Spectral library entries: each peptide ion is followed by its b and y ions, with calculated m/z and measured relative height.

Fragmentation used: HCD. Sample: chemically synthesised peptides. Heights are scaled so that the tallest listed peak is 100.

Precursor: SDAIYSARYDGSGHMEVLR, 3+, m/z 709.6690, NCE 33
175.119(13) y1,
203.066(26) b2,
274.103(44) b3,
288.203(2) y2,
387.187(6) b4,
387.271(2) y3,
392.710(5) y6(2+),
421.221(2) y7(2+),
493.248(6) y9(2+),
516.314(6) y4,
647.354(16) y5,
710.344(86) y12(2+),
740.826(2) b14(2+),
745.862(6) y13(2+),
789.378(32) y14(2+),
841.435(2) y7,
864.421(2) b8,
870.910(100) y15(2+),
927.452(20) y16(2+),
962.970(21) y17(2+),
985.488(9) y9,
1020.484(6) y18(2+),
1142.511(5) b10,
1263.579(2) y11,
1343.586(4) b13

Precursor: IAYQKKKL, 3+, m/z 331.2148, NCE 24
132.102(2) y1,
185.128(2) b2,
260.197(3) y2,
322.726(2) y5(2+),
388.292(3) y3,
404.258(27) y6(2+),
430.771(4) b7(2+),
439.777(100) y7(2+),
516.387(3) y4,
644.445(7) y5

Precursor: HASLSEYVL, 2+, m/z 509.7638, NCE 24
132.102(18) y1,
231.170(13) y2,
394.682(18) b7(2+),
409.219(1) b4,
444.217(8) b8(2+),
625.294(41) b6,
788.357(100) b7,
887.426(29) b8

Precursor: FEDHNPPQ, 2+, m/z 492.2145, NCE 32
147.076(27) y1,
244.129(100) y2,
277.118(5) b2,
322.127(22) b5(2+),
341.182(100) y3,
370.654(13) b6(2+),
419.180(5) b7(2+),
455.225(4) y4,
529.204(16) b4,
643.247(83) b5,
707.311(8) y6,
740.300(38) b6

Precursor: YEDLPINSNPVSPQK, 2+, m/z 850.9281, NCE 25
147.113(1) y1,
293.113(13) b2,
372.224(17) y3,
408.140(69) b3,
459.256(11) y4,
521.224(15) b4,
590.820(33) y11(2+),
618.277(3) b5,
647.362(8) y12(2+),
655.377(15) y6,
731.361(2) b6,
769.420(5) y7,
845.404(1) b7,
856.452(8) y8,
932.436(1) b8,
970.495(14) y9,
1046.479(2) b9,
1083.579(5) y10,
1180.632(100) y11,
1242.600(2) b11,
1293.716(3) y12,
1329.632(2) b12,
1408.743(7) y13